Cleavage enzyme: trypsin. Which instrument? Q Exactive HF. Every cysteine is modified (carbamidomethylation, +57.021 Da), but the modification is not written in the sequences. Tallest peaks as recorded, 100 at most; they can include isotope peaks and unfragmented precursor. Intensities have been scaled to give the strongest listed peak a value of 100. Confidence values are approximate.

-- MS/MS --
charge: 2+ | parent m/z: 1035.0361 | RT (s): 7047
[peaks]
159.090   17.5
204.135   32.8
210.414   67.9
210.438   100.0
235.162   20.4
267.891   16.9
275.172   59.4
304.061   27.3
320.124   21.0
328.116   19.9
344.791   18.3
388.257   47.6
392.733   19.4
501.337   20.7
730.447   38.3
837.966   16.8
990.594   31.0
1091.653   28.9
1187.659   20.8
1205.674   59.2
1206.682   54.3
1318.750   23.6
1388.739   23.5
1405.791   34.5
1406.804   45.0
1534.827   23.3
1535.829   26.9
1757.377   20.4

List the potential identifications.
{"GDFSQESINTFLTQLLAGK": "secure, 99%"}

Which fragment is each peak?
y(2) 204.135
y(3) 275.172
y(4) 388.257
y(5) 501.337
y(7) 730.447
y(9) 990.594
y(10) 1091.653
y(11) 1205.674
y(12) 1318.750
y(13) 1405.791
y(14) 1534.827
b(3) 320.124
y(11)-H2O 1187.659
y(11) iso1 1206.682
y(13) iso1 1406.804
y(14) iso1 1535.829

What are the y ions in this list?
y2, y3, y4, y5, y7, y9, y10, y11, y12, y13 and y14.

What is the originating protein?
protein disulfide-isomerase (TGME49_249270, S8G9U7), residues 498 to 516.

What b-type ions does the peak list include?
b3.